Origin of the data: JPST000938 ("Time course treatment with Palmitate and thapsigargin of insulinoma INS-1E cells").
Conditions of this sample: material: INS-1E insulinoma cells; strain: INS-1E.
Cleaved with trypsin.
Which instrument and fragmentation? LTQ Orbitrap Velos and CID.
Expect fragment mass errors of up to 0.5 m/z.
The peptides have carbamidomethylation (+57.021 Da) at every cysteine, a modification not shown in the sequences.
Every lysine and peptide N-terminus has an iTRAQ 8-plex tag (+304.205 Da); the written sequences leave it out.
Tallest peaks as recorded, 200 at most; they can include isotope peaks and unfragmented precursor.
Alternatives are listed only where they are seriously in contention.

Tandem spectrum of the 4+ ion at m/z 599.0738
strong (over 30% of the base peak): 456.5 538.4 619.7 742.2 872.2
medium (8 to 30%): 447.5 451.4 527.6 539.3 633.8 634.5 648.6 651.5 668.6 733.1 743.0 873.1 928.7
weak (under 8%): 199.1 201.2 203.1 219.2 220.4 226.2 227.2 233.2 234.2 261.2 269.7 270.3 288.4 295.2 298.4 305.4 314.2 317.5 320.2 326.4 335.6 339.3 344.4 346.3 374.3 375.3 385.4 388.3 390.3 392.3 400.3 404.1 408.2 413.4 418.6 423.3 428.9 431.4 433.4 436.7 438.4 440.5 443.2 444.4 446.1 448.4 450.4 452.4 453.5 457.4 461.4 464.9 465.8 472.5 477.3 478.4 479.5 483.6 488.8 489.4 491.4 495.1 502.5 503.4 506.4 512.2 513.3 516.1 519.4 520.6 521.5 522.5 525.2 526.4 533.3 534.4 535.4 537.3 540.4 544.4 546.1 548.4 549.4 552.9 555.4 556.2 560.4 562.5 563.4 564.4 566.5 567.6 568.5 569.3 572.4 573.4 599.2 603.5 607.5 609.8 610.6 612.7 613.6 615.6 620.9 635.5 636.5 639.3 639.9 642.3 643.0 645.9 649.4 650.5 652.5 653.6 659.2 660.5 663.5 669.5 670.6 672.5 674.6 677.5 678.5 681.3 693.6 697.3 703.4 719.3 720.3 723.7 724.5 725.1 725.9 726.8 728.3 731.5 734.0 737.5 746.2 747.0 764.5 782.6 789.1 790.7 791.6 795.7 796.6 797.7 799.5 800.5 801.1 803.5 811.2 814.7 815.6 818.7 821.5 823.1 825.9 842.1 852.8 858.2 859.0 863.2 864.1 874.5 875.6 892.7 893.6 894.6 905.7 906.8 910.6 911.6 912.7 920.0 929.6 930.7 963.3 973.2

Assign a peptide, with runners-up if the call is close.
LDHEEPQLSEPYLSK - 0.99

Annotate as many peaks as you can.
326.4 y3++, 451.4 y1, 452.4 y1 M+1, 456.5 y5++, 464.9 b5++, 538.4 y2, 539.3 y2 M+1, 633.8 b8++, 651.5 y3, 668.6 b9-H2O++, 677.5 b9++, 733.1 b10-H2O++, 742.2 b10++, 790.7 b11++, 814.7 y4, 815.6 y4 M+1, 872.2 b12++, 893.6 y5-H2O, 894.6 y5-H2O M+1, 911.6 y5, 912.7 y5 M+1, 928.7 b13++

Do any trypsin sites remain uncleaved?
Missed cleavages: none.